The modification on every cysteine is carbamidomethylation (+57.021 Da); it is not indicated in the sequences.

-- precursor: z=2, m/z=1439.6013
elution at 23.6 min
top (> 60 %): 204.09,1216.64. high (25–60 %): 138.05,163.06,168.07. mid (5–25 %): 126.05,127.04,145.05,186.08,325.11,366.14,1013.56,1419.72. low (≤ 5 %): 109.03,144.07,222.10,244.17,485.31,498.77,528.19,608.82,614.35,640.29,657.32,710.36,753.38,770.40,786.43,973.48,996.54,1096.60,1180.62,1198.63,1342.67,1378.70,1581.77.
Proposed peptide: IN(HexNAc2Hex9)ATEQLPK
Est. probability: 90%
PTMs: an N-glycan of composition HexNAc2Hex9 on N2
Formula: C114H192N14O70
Theoretical neutral mass: 2877.1895 Da
Bonds covered: 5 of 8
Measured neutral mass: 2877.188 Da
Assigned peaks: 244.17 (y2), 485.31 (y4), 614.35 (y5), 786.43 (y7), 657.32 (b6), 770.40 (b7), 640.29 (b6-NH3), 753.38 (b7-NH3), 138.05 (HexNAc fragment oxonium), 144.07 (HexNAc fragment oxonium), 168.07 (HexNAc-2H2O oxonium), 186.08 (HexNAc-H2O oxonium), 204.09 (HexNAc oxonium), 366.14 (HexHexNAc oxonium), 528.19 (Hex2HexNAc oxonium), 608.82 (Y1++), 710.36 (Y2++), 1013.56 (Y0), 1216.64 (Y1), 1419.72 (Y2), 1581.77 (Y3)

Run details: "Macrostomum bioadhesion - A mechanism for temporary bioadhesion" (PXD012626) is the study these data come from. Origin (species): Macrostomum lignano. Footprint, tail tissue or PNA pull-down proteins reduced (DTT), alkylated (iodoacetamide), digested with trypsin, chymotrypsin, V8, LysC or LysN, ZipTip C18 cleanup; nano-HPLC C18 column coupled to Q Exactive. Experimental condition: strain: DV1; material: adhesive footprints. The peptides come from proteins digested with trypsin. Spectra were recorded on Q Exactive using HCD fragmentation.